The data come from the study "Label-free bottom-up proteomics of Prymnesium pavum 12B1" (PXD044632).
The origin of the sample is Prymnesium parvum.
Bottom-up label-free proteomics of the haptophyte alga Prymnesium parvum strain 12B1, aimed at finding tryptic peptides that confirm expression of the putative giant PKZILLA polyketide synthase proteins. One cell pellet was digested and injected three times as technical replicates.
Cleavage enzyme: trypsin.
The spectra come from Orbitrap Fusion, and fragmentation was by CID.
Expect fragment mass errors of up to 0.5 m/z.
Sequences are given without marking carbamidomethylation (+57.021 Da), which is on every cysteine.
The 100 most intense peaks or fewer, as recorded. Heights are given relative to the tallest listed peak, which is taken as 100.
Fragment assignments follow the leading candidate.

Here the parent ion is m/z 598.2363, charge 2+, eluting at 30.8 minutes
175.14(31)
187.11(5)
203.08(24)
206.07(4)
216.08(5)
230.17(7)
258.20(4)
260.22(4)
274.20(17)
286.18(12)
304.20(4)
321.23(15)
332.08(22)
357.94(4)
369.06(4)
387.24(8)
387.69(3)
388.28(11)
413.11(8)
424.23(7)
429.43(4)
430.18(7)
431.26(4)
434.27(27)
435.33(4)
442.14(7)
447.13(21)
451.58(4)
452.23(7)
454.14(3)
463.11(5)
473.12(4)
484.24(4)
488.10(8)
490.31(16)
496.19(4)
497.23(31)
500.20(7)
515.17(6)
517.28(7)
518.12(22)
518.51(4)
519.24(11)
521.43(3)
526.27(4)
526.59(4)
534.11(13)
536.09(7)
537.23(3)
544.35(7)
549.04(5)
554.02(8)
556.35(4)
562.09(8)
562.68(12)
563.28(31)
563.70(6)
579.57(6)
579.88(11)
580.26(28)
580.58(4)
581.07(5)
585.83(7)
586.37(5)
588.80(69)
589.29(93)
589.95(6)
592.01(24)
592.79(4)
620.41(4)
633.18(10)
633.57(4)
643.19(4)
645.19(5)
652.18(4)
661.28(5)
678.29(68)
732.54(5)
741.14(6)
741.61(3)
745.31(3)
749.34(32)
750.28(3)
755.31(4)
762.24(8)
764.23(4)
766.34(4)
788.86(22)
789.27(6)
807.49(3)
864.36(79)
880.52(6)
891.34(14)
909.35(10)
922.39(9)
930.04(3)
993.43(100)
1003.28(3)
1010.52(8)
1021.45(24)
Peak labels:
mz,ion
274.20,y2 +VR
434.27,y3 +C
563.28,y4 +E
678.29,y5 +D
749.34,y6 +A
864.36,y7 +D
993.43,y8 +E
497.23,y8^2+
562.68,y9^2+ +M
203.08,b2 +AM
332.08,b3 +E
447.13,b4 +D
518.12,b5 +A
633.18,b6 +D
762.24,b7 +E
922.39,b8 +C
1021.45,b9 +V
661.28,y5-NH3
500.20,b5-H2O
1003.28,b9-H2O
304.20,a3
175.14,y1 or a2
589.29,prec-H2O^2+
435.33,y3 M+1
750.28,y6 M+1
Candidate: AMEDADECVR
Confidence: secure, 99%
Elemental formula: C45H74N14O20S2 | Mass error: -5.4 ppm | Matched intensity: 55% | Bond coverage: 9 of 9 | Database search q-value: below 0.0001 | Order not fixed by the main ion series: none